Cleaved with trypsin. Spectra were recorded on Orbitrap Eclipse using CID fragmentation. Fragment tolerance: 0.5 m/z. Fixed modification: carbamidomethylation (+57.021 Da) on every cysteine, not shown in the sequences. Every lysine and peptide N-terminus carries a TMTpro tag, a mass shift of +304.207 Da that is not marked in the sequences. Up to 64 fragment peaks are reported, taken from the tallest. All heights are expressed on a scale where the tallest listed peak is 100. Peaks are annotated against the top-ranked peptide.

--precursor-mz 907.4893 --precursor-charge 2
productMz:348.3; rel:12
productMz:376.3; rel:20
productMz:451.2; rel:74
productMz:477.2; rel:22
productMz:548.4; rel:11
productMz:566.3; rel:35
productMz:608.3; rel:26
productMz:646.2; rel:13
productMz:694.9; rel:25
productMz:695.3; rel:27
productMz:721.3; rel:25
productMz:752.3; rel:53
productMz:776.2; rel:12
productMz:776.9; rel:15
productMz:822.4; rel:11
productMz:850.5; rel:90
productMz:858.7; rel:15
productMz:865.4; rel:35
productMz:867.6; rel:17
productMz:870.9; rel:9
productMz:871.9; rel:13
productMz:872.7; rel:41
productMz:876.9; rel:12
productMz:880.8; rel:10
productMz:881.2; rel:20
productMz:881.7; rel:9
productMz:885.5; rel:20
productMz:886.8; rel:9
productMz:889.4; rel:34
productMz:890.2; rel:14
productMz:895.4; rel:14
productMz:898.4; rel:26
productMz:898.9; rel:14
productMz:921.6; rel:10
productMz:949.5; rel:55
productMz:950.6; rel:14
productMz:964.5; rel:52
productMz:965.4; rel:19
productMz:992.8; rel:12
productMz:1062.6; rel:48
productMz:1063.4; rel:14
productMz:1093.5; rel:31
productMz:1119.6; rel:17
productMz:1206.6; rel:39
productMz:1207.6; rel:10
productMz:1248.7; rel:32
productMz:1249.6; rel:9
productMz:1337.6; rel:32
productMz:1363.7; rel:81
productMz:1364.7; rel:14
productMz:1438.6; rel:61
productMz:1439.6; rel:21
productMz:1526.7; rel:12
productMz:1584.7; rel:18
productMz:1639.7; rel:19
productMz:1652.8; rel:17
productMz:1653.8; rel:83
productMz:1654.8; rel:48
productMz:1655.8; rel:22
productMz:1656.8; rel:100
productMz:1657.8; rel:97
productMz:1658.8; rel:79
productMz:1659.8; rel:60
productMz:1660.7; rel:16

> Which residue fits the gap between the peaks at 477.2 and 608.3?
Measured gap 131.1 versus residue mass 131.0: a match to methionine (M).

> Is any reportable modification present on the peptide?
No, none.

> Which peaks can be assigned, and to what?
| m/z | ion |
|---|---|
| 451.2 | y3 +YIR |
| 566.3 | y4 +D |
| 695.3 | y5 +E |
| 752.3 | y6 +G |
| 865.4 | y7 +L |
| 964.5 | y8 +V |
| 1093.5 | y9 +E |
| 1206.6 | y10 +L |
| 1337.6 | y11 +M |
| 1438.6 | y12 +T |
| 376.3 | b1 +A |
| 477.2 | b2 +T |
| 608.3 | b3 +M |
| 721.3 | b4 +L |
| 850.5 | b5 +E |
| 949.5 | b6 +V |
| 1062.6 | b7 +L |
| 1119.6 | b8 +G |
| 1248.7 | b9 +E |
| 1363.7 | b10 +D |
| 1526.7 | b11 +Y |
| 1639.7 | b12 +I |
| 548.4 | y4-H2O |
| 348.3 | a1 |
| 822.4 | a5 |
| 921.6 | a6 |
| 898.4 | prec-H2O++ |
| 950.6 | b6 13C |
| 965.4 | y8 13C |
| 1207.6 | y10 13C |
| 1249.6 | b9 13C |
| 1364.7 | b10 13C |
| 1439.6 | y12 13C |

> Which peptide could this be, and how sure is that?
ATMLEVLGEDYIR - 99%

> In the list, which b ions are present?
b1, b2, b3, b4, b5, b6, b7, b8, b9, b10, b11 and b12.

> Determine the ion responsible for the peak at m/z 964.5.
Ion: y8. m/z: 964.5. Corresponds to the last 8 residues (VLGEDYIR), charge 1+.